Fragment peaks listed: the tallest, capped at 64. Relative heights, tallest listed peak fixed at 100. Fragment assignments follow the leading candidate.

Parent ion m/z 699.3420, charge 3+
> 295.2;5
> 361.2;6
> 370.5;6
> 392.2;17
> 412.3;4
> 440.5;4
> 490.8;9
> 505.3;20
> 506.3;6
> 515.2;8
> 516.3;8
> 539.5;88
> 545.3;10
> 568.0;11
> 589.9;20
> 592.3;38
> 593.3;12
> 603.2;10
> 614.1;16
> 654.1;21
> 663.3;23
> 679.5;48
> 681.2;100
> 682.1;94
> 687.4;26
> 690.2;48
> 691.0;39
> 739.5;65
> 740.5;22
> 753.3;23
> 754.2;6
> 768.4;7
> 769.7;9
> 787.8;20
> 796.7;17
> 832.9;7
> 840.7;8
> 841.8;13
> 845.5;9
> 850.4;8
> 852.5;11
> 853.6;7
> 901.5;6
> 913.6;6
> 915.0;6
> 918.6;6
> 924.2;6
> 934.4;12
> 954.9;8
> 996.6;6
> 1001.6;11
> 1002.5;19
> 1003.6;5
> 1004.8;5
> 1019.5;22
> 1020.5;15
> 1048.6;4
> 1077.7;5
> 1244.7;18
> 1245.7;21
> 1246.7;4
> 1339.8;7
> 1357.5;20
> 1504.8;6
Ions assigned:
392.2 → y3
490.8 → y8 2+
505.3 → y4
506.3 → y4 isotope
539.5 → y9 2+
545.3 → b5
589.9 → y10 2+
592.3 → y5
593.3 → y5 isotope
679.5 → b12 2+
739.5 → y6
740.5 → y6 isotope
753.3 → b13 2+
796.7 → b14 2+
850.4 → y14 2+
852.5 → y7
853.6 → y7 isotope
901.5 → b8-NH3
918.6 → b8
1001.6 → b9-H2O
1019.5 → b9
1020.5 → b9 isotope
1077.7 → y9
1357.5 → b12
1504.8 → b13
Candidate: VANLFDEETPQIFSLC[Carbamidomethyl]GR - 50%; alternatively VANIFDEETPQIFSLC[Carbamidomethyl]GR - 50%
Mass alone cannot separate the I and L versions.
Neutral mass: 2095.004 Da

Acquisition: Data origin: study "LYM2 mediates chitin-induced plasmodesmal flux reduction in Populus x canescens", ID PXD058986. The sample derives from Populus tremula x Populus alba. Sample conditions: strain: INRA 717-1B4; material: leaf; extract: chitin bead affinity pull-down, SDS-PAGE gel slice in-gel tryptic digest. Proteolysis: trypsin. Data acquired on LTQ Orbitrap Velos. Expect fragment mass errors of up to 0.5 m/z.